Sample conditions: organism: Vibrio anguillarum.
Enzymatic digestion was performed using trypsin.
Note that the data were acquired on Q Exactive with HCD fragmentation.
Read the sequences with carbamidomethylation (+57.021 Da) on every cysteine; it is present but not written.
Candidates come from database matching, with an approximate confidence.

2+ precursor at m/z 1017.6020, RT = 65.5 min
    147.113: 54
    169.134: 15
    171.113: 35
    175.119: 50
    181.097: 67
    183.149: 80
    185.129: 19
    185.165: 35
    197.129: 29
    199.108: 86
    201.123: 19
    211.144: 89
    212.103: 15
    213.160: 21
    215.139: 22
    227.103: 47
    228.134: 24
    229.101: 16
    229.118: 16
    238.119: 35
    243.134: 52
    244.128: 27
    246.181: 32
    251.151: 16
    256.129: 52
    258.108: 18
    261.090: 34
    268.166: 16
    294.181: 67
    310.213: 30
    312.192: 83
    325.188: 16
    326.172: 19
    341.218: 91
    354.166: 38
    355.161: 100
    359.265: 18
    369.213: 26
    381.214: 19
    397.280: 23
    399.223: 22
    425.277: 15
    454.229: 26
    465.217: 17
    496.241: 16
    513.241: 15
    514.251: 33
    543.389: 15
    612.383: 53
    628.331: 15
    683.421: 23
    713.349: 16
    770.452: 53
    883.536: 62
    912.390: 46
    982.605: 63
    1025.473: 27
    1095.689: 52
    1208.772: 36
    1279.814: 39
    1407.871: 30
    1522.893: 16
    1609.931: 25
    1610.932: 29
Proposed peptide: LPTLSDGAALLVLSAPNLLR
Confidence: 99%
Modifications: none
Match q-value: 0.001
Neutral mass: 2033.189 Da
Specificity: one end was not made by the enzyme
Residues the ladder does not order: L1-P2, G7-A8, P16-L19
Assignments: 175.119 (y1), 183.149 (a2), 211.144 (b2), 238.119 (internal-SAP-H2O), 256.129 (internal-SAP), 294.181 (b3-H2O), 312.192 (b3), 325.188 (internal-PNL), 341.218 (internal-NLL), 369.213 (internal-LSAP), 397.280 (a4), 399.223 (internal-PTLS), 425.277 (b4), 514.251 (internal-PTLSD), 612.383 (y5), 683.421 (y6), 770.452 (y7), 883.536 (y8), 982.605 (y9), 1095.689 (y10), 1208.772 (y11), 1279.814 (y12), 1407.871 (y14), 1522.893 (y15), 1609.931 (y16), 1610.932 (y16 iso1)